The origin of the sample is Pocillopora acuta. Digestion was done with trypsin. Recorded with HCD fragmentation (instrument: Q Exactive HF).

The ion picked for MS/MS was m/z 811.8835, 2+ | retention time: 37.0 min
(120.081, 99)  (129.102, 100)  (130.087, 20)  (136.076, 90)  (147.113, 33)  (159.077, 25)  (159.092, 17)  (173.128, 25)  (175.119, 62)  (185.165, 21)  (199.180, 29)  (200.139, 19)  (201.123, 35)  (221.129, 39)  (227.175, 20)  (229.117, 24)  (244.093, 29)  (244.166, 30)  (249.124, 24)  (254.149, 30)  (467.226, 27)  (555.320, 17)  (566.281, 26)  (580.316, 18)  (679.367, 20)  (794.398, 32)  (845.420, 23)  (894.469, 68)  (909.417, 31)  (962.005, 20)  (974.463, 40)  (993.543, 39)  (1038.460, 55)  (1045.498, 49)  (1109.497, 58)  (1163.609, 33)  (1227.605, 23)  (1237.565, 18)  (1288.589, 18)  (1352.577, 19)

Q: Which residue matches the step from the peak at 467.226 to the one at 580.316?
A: Difference 113.090, in line with leucine or isoleucine (L/I) (residue mass 113.084).

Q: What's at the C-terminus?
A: Residue: arginine (R).

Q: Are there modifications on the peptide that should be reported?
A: Yes, it carries oxidation on M3 and oxidation on M5.

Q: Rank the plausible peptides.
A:
1. TFM(ox)SM(ox)VSNLLYER (near certain)

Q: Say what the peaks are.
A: y(1) = 175.119, y(3) = 467.226, y(4) = 580.316, y(7) = 894.469, y(8) = 993.543, y(10) = 1227.605, b(2) = 249.124, y(10)-CH4SO = 1163.609, a(2) = 221.129, imm F = 120.081, imm Y = 136.076
Probably mixed in: ASLDQAEDDIMM(ox)LR [z=2] - b(2) = 159.077, y(4) = 566.281, y(5) = 679.367, y(7) = 909.417, y(8) = 1038.460, y(9) = 1109.497, y(10) = 1237.565, y(11) = 1352.577